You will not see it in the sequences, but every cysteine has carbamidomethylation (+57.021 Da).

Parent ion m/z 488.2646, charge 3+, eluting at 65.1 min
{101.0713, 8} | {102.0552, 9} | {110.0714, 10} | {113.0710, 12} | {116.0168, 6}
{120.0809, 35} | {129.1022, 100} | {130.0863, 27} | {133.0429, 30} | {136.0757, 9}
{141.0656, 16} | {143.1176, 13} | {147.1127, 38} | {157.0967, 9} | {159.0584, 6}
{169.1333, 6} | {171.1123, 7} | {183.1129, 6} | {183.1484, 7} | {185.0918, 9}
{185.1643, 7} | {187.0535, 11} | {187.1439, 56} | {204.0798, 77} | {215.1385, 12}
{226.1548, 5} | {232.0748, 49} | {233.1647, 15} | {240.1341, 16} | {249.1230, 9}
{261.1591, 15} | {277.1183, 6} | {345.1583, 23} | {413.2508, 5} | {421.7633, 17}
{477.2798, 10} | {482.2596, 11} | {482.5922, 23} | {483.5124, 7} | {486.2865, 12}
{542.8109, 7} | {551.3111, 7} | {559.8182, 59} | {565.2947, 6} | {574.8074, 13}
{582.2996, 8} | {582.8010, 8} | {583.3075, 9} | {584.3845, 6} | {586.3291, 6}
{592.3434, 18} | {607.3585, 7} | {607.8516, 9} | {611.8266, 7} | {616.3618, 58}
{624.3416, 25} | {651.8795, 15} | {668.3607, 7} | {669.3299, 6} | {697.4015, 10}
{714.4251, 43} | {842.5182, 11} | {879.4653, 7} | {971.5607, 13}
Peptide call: CALFEKPRLSNK
Est. probability: 99%
Competing matches: n/a
Bond coverage: 8 of 11; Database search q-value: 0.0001; Taxon: Homo sapiens
Assignments: {"102.0552": "imm E", "120.0809": "imm F", "129.1022": "y1-H2O", "130.0863": "y1-NH3", "133.0429": "a1", "147.1127": "y1", "204.0798": "a2", "226.1548": "int KP", "232.0748": "b2", "249.1230": "int FE-CO", "261.1591": "y2", "277.1183": "int FE", "345.1583": "b3", "413.2508": "y7-NH3 2+", "421.7633": "y7 2+", "477.2798": "y8-H2O 2+", "482.2596": "p-H2O 3+", "482.5922": "p-NH3 3+", "486.2865": "y8 2+", "551.3111": "y9-NH3 2+", "559.8182": "y9 2+", "607.3585": "y10-H2O 2+", "607.8516": "y10-NH3 2+", "616.3618": "y10 2+", "651.8795": "y11 2+", "697.4015": "y6-NH3", "714.4251": "y6", "842.5182": "y7", "971.5607": "y8"}

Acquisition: Taxonomy: Homo sapiens. Sample conditions: material: brain; extract: sarkosyl-insoluble fraction; method: label-free LC-MS/MS, Q Exactive Plus. The digest was prepared with trypsin. MS/MS fragmentation: HCD.